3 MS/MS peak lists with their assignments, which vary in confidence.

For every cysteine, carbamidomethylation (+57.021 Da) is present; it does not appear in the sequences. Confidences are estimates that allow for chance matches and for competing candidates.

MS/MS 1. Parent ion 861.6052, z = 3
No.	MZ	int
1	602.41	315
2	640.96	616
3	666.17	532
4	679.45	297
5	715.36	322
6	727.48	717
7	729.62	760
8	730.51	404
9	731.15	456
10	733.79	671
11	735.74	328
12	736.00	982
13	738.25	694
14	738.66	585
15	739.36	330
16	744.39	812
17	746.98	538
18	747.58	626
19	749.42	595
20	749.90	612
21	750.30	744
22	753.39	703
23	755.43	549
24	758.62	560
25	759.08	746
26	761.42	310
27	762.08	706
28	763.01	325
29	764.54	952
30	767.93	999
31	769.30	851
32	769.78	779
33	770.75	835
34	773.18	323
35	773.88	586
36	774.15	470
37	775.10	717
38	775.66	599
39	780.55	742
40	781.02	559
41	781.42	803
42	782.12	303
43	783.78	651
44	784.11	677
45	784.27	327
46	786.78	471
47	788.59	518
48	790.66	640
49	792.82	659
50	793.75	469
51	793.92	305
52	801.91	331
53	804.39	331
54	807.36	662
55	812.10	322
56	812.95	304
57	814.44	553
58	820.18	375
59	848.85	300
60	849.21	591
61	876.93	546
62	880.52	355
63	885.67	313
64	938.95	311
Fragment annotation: no ion series assigned
Proposed peptide: unknown

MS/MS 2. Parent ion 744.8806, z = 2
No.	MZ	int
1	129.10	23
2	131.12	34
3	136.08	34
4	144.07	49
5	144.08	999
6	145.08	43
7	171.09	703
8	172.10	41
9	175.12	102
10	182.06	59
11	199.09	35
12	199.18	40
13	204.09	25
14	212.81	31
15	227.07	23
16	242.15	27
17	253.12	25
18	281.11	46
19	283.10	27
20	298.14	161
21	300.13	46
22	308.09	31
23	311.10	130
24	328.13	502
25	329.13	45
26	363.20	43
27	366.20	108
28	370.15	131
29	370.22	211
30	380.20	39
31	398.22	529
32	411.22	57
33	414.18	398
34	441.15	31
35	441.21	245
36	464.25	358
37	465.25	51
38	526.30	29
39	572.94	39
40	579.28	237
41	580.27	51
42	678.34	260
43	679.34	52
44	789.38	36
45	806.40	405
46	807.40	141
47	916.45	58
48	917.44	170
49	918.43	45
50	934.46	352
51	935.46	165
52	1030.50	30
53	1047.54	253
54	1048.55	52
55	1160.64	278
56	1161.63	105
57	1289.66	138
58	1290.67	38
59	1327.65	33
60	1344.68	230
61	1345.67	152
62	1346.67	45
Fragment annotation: no ion series assigned
Proposed peptide: none found

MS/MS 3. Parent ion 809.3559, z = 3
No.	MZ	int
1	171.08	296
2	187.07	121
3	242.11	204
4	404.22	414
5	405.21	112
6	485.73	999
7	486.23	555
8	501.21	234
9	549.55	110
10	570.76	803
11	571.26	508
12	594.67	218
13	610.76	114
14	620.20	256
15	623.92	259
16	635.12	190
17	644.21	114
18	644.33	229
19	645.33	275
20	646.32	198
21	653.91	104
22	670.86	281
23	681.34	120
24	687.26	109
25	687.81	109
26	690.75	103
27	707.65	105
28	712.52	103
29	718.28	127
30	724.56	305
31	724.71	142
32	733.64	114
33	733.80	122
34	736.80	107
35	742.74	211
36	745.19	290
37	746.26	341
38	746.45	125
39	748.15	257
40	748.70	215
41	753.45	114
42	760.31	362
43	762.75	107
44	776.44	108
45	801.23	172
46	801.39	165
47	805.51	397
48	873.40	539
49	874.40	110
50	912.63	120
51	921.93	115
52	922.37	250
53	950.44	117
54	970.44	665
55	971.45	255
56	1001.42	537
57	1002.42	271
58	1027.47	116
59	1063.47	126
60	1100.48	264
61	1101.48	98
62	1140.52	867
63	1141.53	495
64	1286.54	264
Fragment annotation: no ion series assigned
Proposed peptide: unidentified

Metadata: organism=Homo sapiens. The fragment scans are low resolution (about ±0.5 m/z).